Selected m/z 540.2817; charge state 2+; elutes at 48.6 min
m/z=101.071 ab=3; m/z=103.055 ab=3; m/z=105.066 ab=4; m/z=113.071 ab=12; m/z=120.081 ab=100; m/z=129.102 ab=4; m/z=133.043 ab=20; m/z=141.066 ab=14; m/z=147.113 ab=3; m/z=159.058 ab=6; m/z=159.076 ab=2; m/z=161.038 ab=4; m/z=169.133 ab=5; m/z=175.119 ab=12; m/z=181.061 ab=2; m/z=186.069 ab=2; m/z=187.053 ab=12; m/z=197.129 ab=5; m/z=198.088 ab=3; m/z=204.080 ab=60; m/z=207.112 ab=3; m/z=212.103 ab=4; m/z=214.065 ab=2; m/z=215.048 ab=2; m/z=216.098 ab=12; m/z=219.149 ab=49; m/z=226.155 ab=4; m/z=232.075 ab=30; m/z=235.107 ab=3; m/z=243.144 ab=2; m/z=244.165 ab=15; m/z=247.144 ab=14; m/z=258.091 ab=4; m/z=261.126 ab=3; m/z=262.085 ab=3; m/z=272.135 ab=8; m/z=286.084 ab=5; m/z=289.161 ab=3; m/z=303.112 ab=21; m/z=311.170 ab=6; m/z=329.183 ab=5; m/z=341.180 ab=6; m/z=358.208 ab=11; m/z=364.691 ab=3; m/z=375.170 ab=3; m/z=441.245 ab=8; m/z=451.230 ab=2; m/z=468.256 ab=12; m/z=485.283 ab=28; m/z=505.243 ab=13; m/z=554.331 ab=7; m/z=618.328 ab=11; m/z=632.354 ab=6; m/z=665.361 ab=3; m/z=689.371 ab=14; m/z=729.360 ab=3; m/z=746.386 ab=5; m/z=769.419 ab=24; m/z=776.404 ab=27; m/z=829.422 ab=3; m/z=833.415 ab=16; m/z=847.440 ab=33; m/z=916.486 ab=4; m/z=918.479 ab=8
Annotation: 147.113 is y1 +K, 244.165 is y2 +P, 358.208 is y3 +N, 505.243 is y4 +M(+15.99), 618.328 is y5 +I, 746.386 is y6 +Q, 833.415 is y7 +S, 247.144 is b2 +VF, 129.102 is y1-18, 226.155 is y2-18, 341.180 is y3-17, 441.245 is y4-64, 554.331 is y5-64, 729.360 is y6-17, 769.419 is y7-64, 916.486 is y8-64, 219.149 is a2, 311.170 is int. SQI-18, 329.183 is int. SQI, 375.170 is int. IM(+15.99)N, 101.071 is immonium Q, 120.081 is immonium F
Candidate: VFSQIM(+15.99)NPK
Probability: 99%
Modified residues: oxidation on M6
Molecular formula: C48H78N12O14S
Theoretical neutral mass: 1078.5481 Da
Share of listed intensity explained: 43%
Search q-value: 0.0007
Measured neutral mass: 1078.549 Da
Residues the ladder does not order: V1-F2

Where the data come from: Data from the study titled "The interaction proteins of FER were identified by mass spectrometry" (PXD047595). Sample from Arabidopsis thaliana. Experimental condition: genotype: FER-GFP transgenic; treatment: FER-GFP pull-down. The protease used was trypsin. Fragmentation: HCD; instrument: Q Exactive Plus.